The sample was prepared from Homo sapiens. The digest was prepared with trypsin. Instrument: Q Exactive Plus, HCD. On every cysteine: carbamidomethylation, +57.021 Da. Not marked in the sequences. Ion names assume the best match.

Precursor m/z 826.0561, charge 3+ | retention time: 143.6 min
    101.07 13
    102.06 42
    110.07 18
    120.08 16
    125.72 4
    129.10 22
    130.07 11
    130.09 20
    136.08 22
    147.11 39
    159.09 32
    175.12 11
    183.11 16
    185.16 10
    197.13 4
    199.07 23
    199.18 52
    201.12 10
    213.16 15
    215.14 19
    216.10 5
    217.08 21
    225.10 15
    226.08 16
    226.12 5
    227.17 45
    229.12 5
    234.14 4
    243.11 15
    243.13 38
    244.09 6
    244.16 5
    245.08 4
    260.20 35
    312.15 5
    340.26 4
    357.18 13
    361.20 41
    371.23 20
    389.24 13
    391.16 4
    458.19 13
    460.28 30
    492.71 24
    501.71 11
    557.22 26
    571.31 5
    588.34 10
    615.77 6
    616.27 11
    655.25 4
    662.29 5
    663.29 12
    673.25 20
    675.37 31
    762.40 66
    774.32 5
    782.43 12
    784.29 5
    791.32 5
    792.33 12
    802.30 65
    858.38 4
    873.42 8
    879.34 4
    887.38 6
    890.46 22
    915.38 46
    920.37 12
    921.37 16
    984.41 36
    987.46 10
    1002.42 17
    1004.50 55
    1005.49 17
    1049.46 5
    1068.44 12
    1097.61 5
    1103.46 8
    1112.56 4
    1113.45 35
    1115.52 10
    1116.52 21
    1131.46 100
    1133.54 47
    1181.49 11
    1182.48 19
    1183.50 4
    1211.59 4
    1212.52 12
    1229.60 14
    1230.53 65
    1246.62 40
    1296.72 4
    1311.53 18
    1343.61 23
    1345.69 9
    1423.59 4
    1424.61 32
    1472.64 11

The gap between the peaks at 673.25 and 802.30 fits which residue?
For a gap of 129.05, the match is glutamate (E), with residue mass 129.04.

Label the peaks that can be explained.
- y1 +K, 147.11
- y2 +L, 260.20
- y3 +E, 389.24
- y4 +A, 460.28
- y5 +Q, 588.34
- y6 +S, 675.37
- y7 +S, 762.40
- y8 +Q, 890.46
- y9 +N, 1004.50
- y10 +E, 1133.54
- y11 +L, 1246.62
- y12 +V, 1345.69
- b2 +HS, 225.10
- b6, 673.25
- b7 +E, 802.30
- b8 +L, 915.38
- b8++, 458.19
- b9 +S, 1002.42
- b9++, 501.71
- b10 +E, 1131.46
- b11 +V, 1230.53
- b11++, 615.77
- b12 +L, 1343.61
- b13 +E, 1472.64
- y1-H2O, 129.10
- y1-NH3, 130.09
- y3-H2O, 371.23
- y5-NH3, 571.31
- y8-NH3, 873.42
- y9-NH3, 987.46
- y10-NH3, 1116.52
- y11-NH3, 1229.60
- b7-H2O, 784.29
- b9-H2O, 984.41
- b9-H2O++, 492.71
- b10-H2O, 1113.45
- b10-H2O++, 557.22
- b11-H2O, 1212.52
- a8, 887.38
- a10, 1103.46
- internal LS-H2O, 183.11
- internal VL-CO, 185.16
- internal SE-H2O, 199.07
- internal LS, 201.12
- internal VL, 213.16
- internal EL-CO, 215.14
- internal QS, 216.10
- internal SE, 217.08
- internal EN-H2O, 226.08
- internal EV, 229.12
- internal NQ, 243.11
- internal EL, 243.13
- internal EN, 244.09
- internal ED, 245.08
- internal LEN, 357.18
- Q immonium, 101.07
- E immonium, 102.06
- H immonium, 110.07
- F immonium, 120.08

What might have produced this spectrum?
HSGFEDELSEVLENQSSQAELK (99%)